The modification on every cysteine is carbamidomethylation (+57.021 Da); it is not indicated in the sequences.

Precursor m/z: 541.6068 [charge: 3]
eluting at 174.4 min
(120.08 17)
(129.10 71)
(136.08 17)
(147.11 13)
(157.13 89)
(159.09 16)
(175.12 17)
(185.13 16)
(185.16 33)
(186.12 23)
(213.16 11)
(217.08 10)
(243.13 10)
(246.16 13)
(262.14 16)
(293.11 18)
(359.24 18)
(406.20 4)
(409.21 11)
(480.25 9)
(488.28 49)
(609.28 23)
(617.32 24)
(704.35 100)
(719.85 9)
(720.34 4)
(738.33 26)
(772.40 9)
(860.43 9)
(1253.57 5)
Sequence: ALGKWSELEEAFDK (0.99)
Molecular formula: C74H111N17O24 | Mass error: -0.1 ppm | Backbone bonds with an ion: 9 of 13 | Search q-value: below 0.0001 | Taxon: Pseudomonas putida | Neutral mass: 1621.799 Da
Ions assigned:
(120.08 17) = imm. F
(129.10 71) = y1-H2O
(136.08 17) = unassigned
(147.11 13) = y1
(157.13 89) = a2
(159.09 16) = imm. W
(175.12 17) = unassigned
(185.13 16) = b2
(185.16 33) = unassigned
(186.12 23) = unassigned
(213.16 11) = unassigned
(217.08 10) = unassigned
(243.13 10) = unassigned
(246.16 13) = unassigned
(262.14 16) = y2
(293.11 18) = unassigned
(359.24 18) = unassigned
(406.20 4) = unassigned
(409.21 11) = y3
(480.25 9) = y4
(488.28 49) = unassigned
(609.28 23) = y5
(617.32 24) = unassigned
(704.35 100) = unassigned
(719.85 9) = y12 2+
(720.34 4) = unassigned
(738.33 26) = y6
(772.40 9) = b7
(860.43 9) = unassigned
(1253.57 5) = y10

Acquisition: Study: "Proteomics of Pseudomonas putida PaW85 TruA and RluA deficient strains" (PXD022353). The analysed material came from Pseudomonas putida KT2440. Sample details: strain: PaW85 (KT2440 isogenic); material: whole cells; genotype: wild type; medium: M9 glucose + casamino acids; time: mid-log phase. The proteins had been digested by trypsin. Instrument of acquisition: LTQ Orbitrap XL.